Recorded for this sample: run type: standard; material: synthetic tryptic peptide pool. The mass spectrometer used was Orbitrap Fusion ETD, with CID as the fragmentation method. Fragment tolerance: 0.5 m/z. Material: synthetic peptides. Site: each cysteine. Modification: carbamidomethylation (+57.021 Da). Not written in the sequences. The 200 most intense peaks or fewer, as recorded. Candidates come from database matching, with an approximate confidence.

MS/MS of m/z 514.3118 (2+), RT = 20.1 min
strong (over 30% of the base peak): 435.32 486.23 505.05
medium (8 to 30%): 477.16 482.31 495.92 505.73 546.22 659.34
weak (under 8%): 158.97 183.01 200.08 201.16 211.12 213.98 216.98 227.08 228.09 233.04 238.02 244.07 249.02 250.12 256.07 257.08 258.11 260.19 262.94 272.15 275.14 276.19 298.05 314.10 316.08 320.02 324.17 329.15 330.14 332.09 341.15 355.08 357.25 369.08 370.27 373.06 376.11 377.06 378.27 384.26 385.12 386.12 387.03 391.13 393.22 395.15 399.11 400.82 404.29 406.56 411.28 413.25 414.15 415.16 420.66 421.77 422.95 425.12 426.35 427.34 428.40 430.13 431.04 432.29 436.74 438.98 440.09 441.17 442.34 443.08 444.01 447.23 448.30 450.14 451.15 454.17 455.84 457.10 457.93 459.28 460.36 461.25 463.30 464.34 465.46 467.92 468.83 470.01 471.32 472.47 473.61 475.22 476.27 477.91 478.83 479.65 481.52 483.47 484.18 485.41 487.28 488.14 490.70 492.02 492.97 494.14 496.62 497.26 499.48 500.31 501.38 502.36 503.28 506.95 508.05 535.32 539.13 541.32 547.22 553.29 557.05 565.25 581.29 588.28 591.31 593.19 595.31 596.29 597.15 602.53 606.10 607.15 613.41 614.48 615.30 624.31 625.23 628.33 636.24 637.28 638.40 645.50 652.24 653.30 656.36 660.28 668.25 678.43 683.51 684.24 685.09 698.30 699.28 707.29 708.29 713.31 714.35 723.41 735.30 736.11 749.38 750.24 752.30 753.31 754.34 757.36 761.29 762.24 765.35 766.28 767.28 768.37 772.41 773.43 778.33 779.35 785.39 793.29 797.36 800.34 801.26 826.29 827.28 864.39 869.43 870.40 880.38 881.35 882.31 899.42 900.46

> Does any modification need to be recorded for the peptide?
None.

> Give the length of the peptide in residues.
It contains 10 residues.

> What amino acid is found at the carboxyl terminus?
K = lysine.

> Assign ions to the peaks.
275.14 y2, 475.22 y4, 546.22 y5, 659.34 y6, 772.41 y7, 869.43 y8, 435.32 y8 2+, 482.31 b5, 553.29 b6, 753.31 b8, 735.30 b8-H2O, 505.05 precursor-H2O 2+, 476.27 y4 isotope, 483.47 b5 isotope, 547.22 y5 isotope, 660.28 y6 isotope, 736.11 b8-H2O isotope, 773.43 y7 isotope, 870.40 y8 isotope

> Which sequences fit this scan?
1) ASPLLAAEKK, 99%

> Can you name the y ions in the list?
y2, y4, y5, y6, y7 and y8.